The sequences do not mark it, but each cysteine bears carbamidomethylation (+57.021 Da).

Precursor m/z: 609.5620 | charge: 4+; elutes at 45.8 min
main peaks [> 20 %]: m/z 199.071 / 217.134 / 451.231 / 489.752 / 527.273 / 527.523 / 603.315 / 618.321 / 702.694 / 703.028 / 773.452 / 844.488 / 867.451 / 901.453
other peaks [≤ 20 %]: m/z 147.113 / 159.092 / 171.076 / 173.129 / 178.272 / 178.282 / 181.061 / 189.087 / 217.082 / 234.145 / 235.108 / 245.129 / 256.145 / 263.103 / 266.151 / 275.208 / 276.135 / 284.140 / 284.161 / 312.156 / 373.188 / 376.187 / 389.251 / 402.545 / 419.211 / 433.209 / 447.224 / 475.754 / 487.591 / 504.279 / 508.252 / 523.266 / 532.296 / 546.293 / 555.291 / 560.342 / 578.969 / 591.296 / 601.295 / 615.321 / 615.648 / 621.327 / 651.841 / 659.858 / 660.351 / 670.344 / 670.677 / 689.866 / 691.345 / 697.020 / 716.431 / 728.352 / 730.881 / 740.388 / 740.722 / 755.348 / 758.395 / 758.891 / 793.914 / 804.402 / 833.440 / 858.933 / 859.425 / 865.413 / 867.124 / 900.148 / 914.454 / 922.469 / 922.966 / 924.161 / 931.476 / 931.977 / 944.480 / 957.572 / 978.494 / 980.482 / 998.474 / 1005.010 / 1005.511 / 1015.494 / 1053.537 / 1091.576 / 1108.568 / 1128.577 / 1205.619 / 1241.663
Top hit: ESLPFQFAHHLLNPWNDNKK
Probability correct: 99%
Calculated mass: 2434.2182 Da | Mass error: +0.3 ppm | Share of listed intensity explained: 58% | Cleavages seen: 18 of 19 | Precursor neutral mass: 2434.219 Da
Interpreted peaks: 147.113 is y1 +K, 275.208 is y2 +K, 389.251 is y3 +N, 504.279 is y4 +D, 618.321 is y5 +N, 804.402 is y6 +W, 901.453 is y7 +P, 451.231 is y7++, 1015.494 is y8 +N, 508.252 is y8++, 1128.577 is y9 +L, 1241.663 is y10 +L, 689.866 is y11++ +H, 758.395 is y12++ +H, 793.914 is y13++ +A, 867.451 is y14++ +F, 931.476 is y15++ +Q, 1005.010 is y16++ +F, 670.344 is y16+++, 1053.537 is y17++ +P, 702.694 is y17+++, 527.273 is y17++++, 740.388 is y18+++ +L, 217.082 is b2 +ES, 601.295 is y5-NH3, 998.474 is y8-NH3, 858.933 is y14-NH3++, 922.469 is y15-H2O++, 922.966 is y15-NH3++, 199.071 is b2-H2O, 312.156 is b3-H2O, 758.891 is b13-H2O++, 189.087 is a2, 373.188 is int(PFQ), 591.296 is int(PFQFA), 728.352 is int(PFQFAH), 755.348 is int(PWNDNK), 159.092 is imm(W), 527.523 is y17++++ iso1, 670.677 is y16+++ iso1, 703.028 is y17+++ iso1, 740.722 is y18+++ iso1, 931.977 is y15++ iso1, 1005.511 is y16++ iso1
Likely also present: DFLAGGVAAAISK (2+), giving 234.145 is y2, 263.103 is b2, 376.187 is b3, 447.224 is b4, 560.342 is y6, 716.431 is y8, 773.452 is y9, 844.488 is y10, 957.572 is y11

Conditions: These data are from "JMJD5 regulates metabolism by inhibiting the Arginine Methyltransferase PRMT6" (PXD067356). The study covers Homo sapiens and Mus musculus. Recorded for this sample: genotype: JMJD5 wild type. Proteolytic enzyme: trypsin. Peptides were fragmented with HCD and the spectra were recorded on Orbitrap Fusion Lumos.